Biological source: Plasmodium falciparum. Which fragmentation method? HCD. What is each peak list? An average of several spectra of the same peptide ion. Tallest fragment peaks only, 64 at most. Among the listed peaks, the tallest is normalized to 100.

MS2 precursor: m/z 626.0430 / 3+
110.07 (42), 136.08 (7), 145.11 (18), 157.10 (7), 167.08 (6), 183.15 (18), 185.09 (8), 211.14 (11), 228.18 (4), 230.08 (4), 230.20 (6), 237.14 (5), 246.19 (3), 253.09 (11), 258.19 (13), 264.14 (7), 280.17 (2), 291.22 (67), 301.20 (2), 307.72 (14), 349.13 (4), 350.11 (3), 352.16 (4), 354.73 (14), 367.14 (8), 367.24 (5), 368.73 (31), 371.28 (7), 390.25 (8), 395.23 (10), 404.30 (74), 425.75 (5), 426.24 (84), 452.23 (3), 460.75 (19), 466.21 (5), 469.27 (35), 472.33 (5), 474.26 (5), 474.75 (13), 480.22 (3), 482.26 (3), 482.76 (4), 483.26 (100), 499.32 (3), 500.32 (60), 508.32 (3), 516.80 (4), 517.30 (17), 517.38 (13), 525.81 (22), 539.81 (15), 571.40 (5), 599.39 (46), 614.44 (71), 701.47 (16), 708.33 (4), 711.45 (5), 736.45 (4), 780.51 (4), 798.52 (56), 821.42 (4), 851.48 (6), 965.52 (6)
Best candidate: (+144.10)-IIEVHDNIPSPIIK(+144.10) (high)
Modified residues: an iTRAQ 4-plex tag on the N-terminus and an iTRAQ 4-plex tag on K14; Order not shown by the fragments: none
Peak identities: 483.26 b7++ | 426.24 b6++ | 404.30 y2 | 614.44 y4 | 291.22 y1 | 500.32 b3 | 798.52 y6 | 599.39 b4 | 110.07 imm H | 368.73 b5++ | 145.11 cleaved tag | 183.15 IP-CO internal | 701.47 y5 | 539.81 b8++ | 307.72 y4++ | 517.38 y3 | 474.75 b7-NH3++ | 258.19 b1 | 211.14 IP internal | 253.09 HD internal | 395.23 IPSP internal | 367.14 HDN internal | 185.09 PS internal | 157.10 PS-CO internal | 371.28 b2 | 965.52 b7 | 851.48 b6 | 167.08 PS-H2O internal | 230.20 a1 | 466.21 VHDN internal | 474.26 b7-H2O++ | 571.40 a4 | 472.33 a3 | 237.14 VH internal | 352.16 VHD internal | 230.08 DN internal | 780.51 y6-H2O | 736.45 b5 | 480.22 HDNI internal | 508.32 PSPII internal